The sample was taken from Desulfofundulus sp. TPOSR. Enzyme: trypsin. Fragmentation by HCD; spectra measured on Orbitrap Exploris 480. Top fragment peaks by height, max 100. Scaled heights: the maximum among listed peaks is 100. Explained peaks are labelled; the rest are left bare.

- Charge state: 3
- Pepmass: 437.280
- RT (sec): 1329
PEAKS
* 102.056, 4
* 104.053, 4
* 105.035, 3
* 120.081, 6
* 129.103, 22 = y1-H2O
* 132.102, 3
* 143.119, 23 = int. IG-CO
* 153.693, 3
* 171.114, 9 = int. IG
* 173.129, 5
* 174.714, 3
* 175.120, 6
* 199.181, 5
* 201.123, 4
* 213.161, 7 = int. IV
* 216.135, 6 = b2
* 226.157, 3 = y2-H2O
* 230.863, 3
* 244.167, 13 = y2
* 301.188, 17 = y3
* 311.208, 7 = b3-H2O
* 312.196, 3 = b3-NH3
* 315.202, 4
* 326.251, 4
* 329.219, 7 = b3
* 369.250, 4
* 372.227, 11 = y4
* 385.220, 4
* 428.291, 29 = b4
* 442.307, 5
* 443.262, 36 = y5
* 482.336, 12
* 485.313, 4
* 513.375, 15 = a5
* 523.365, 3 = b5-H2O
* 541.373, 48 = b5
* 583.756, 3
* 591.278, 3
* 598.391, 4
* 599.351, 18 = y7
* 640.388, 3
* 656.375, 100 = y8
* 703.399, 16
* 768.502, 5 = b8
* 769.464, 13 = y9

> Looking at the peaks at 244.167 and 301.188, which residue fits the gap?
Gap 57.021: glycine (G), residue mass 57.021.

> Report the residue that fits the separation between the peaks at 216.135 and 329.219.
The residue matching the gap of 113.084 is leucine or isoleucine (L/I), residue mass 113.084.

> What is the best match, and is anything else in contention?
SKIVIIGGVAAGPK - confident

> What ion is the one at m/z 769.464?
m/z 769.464 is identified as y9, representing the last 9 residues (IGGVAAGPK), charge 1+.

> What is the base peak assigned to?
m/z 656.375 is due to y8, that is, the last 8 residues (GGVAAGPK), charge 1+.